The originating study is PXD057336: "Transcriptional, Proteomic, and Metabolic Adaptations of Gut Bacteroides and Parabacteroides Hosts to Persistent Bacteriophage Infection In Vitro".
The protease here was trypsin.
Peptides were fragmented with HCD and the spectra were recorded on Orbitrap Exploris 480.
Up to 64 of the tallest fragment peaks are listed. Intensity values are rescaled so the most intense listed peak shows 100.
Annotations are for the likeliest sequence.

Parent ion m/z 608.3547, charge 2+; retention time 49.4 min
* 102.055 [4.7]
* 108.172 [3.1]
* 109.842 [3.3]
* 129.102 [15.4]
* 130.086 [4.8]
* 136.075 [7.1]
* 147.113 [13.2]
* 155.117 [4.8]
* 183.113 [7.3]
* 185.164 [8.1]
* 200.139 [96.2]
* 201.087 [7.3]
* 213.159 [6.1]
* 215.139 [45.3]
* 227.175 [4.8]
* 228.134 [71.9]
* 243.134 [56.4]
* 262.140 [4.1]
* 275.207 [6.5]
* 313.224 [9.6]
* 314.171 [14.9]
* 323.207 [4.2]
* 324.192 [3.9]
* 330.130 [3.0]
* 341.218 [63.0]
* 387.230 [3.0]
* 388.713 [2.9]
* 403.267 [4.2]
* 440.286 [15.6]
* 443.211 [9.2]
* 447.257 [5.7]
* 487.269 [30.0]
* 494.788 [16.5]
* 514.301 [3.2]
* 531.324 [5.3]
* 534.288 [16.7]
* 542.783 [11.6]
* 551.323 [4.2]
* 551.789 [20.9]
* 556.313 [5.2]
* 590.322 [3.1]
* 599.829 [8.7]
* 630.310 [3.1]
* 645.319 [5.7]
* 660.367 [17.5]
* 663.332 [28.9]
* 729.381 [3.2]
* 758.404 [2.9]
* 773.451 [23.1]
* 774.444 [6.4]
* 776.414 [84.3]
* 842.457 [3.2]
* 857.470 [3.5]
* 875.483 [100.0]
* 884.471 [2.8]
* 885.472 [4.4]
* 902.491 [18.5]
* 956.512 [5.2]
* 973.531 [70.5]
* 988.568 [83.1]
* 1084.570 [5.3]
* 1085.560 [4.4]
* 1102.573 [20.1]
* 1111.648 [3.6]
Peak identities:
immonium E 102.055
y1-H2O 129.102
y1-NH3 130.086
y1 147.113
internal LV-CO 185.164
a2 200.139
internal LV 213.159
internal IE-CO 215.139
internal LL 227.175
b2 228.134
internal IE 243.134
y2 262.140
a3 313.224
b3-H2O 323.207
b3-NH3 324.192
b3 341.218
y7++ 388.713
b4 440.286
y4 447.257
y9++ 494.788
y5 534.288
y6-H2O 645.319
y6 663.332
y7-H2O 758.404
y7 776.414
y8-H2O 857.470
y8 875.483
y9 988.568
Match: NLLVIESGKDK
Certainty: 0.90
Chemical formula: C53H94N14O18 | Bonds covered: 8 of 10 | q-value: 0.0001 | Neutral mass: 1214.695 Da